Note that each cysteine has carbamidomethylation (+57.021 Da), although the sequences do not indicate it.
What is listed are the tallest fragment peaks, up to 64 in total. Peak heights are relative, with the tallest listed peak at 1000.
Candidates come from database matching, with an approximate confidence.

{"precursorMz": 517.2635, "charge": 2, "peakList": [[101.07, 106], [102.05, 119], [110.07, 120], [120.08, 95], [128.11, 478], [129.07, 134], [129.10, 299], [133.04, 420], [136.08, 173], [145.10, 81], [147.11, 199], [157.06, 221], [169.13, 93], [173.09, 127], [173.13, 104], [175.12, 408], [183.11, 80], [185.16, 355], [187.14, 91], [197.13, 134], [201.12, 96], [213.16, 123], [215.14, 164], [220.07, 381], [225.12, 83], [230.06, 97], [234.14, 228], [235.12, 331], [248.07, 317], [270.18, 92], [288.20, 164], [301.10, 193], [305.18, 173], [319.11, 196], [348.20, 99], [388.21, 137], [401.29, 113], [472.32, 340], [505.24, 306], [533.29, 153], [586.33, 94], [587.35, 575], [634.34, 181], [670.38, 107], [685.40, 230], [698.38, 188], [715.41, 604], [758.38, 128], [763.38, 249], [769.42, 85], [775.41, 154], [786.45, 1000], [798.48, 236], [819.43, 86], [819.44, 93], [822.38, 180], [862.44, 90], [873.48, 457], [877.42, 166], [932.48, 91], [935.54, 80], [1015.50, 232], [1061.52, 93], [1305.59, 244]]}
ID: CSAQDALLR, probability 0.90
Modified residues: only the fixed ones
Elemental formula: C41H72N14O15S
Precursor error: +9.9 ppm
Share of listed intensity explained: 43%
Order not shown by the fragments: none
Assigned peaks: 101.07 (Imm-Q); 133.04 (a1); 175.12 (y1); 220.07 (a2); 230.06 (b2-H2O); 248.07 (b2); 288.20 (y2); 301.10 (b3-H2O); 319.11 (b3); 401.29 (y3); 472.32 (y4); 587.35 (y5); 698.38 (y6-NH3); 715.41 (y6); 769.42 (y7-NH3); 786.45 (y7); 873.48 (y8)

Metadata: The origin of the sample is Nicotiana benthamiana. Experimental condition: material: leaf nuclear fractions and isolated Cajal bodies; extract: fluorescence-activated sorted nuclei and particles, crosslink reversed; method: label-free, Orbitrap Exploris 480, top20 HCD; pooled peak list. The digesting enzyme was trypsin. Fragment peaks have been charge-reduced to 1+ wherever their charge could be determined.